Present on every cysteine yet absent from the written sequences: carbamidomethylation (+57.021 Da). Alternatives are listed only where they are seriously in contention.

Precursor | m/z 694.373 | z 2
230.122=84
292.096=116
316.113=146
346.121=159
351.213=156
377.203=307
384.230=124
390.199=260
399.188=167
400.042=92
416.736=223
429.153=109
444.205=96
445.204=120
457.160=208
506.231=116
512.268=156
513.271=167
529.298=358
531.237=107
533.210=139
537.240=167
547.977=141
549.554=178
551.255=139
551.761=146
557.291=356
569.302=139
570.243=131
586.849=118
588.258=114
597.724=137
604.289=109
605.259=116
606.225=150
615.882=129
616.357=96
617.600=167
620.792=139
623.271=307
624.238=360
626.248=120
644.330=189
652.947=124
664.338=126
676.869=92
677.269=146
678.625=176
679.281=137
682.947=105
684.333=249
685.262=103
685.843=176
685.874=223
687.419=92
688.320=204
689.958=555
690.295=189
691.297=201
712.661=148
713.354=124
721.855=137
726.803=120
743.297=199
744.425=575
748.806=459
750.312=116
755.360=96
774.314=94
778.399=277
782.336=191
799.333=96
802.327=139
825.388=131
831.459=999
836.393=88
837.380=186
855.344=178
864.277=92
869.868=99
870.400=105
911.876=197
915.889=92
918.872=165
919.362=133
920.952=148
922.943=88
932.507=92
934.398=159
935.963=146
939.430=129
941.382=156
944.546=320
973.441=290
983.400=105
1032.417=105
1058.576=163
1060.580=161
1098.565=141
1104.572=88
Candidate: TDLNLSGALIQDK
P(correct): 99%
Modified residues: none
Monoisotopic mass: 1386.7355 Da
Backbone bonds with an ion: 6 of 12
Precursor neutral mass: 1386.731 Da
Peak labels: 390.199 y3 | 444.205 b4 | 529.298 a5 | 557.291 b5 | 616.357 y5 | 644.330 b6 | 684.333 b7-NH3 | 685.874 precursor-NH3++ | 744.425 y7 | 755.360 b8-NH3 | 831.459 y8 | 944.546 y9 | 1058.576 y10

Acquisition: The sample comes from Flavobacterium johnsoniae. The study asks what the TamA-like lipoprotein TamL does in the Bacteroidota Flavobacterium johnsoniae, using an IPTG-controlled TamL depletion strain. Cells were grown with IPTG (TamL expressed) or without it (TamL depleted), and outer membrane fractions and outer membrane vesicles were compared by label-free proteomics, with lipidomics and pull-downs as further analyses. The sample: medium: CYE medium. The enzyme used for digestion was trypsin. MS used: timsTOF Pro.